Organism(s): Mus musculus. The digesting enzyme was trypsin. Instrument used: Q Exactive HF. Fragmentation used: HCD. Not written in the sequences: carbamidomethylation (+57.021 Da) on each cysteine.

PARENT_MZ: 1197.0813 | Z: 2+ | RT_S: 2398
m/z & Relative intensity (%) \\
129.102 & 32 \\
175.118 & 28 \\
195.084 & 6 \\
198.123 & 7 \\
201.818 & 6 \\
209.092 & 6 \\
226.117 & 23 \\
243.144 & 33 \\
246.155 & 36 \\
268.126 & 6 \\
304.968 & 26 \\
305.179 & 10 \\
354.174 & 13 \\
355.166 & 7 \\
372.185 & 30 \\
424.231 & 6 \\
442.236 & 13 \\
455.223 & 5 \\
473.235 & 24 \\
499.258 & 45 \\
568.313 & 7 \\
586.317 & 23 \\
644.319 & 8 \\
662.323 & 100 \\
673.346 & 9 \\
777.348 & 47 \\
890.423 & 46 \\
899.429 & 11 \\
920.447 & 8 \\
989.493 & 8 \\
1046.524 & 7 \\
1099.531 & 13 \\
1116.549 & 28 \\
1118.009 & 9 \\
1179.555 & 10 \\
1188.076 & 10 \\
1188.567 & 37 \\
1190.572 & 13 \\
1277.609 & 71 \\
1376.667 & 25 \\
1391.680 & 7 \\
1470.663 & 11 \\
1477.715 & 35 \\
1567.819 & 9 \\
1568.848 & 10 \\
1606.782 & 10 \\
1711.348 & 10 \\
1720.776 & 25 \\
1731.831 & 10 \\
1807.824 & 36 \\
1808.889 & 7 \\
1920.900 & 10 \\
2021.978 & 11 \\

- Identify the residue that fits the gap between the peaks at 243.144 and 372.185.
  Gap of 129.041 observed, consistent with residue mass 129.043 for glutamate (E).

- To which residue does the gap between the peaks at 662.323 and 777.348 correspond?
  A residue mass of 115.027, that of aspartate (D), matches the observed gap of 115.025.

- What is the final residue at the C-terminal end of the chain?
  Lysine [K].

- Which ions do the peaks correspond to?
  y3 +ASK = 305.179; y4 +H = 442.236; y5 +G = 499.258; y6 +Y = 662.323; y7 +D = 777.348; y8 +I = 890.423; y9 +V = 989.493; y11 +SN = 1190.572; y12 +S = 1277.609; y13 +V = 1376.667; y14 +T = 1477.715; y15 +E = 1606.782; y16 +N = 1720.776; y17 +S = 1807.824; y18 +L = 1920.900; y19 +T = 2021.978; b2 +NK = 243.144; b3 +E = 372.185; b4 +T = 473.235; b5 +L = 586.317; b6 +S = 673.346; b10 = 1116.549; b16 = 1731.831; y1-H2O = 129.102; y4-H2O = 424.231; y6-H2O = 644.319; b2-NH3 = 226.117; b3-H2O = 354.174; b3-NH3 = 355.166; b4-H2O = 455.223; b5-H2O = 568.313; b10-NH3 = 1099.531; parent-H2O++ = 1188.076; parent-NH3++ = 1188.567; GH internal = 195.084

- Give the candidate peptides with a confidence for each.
  NKETLSNETVSSNVIDYGHASK
How sure: 99%

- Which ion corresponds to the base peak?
  The signal at m/z 662.323 is annotated y6: the last 6 residues (YGHASK), charge 1+.

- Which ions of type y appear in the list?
  y3, y4, y5, y6, y7, y8, y9, y11, y12, y13, y14, y15, y16, y17, y18 and y19.

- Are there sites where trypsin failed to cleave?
  The enzyme failed to cut after K2, giving a count of 1.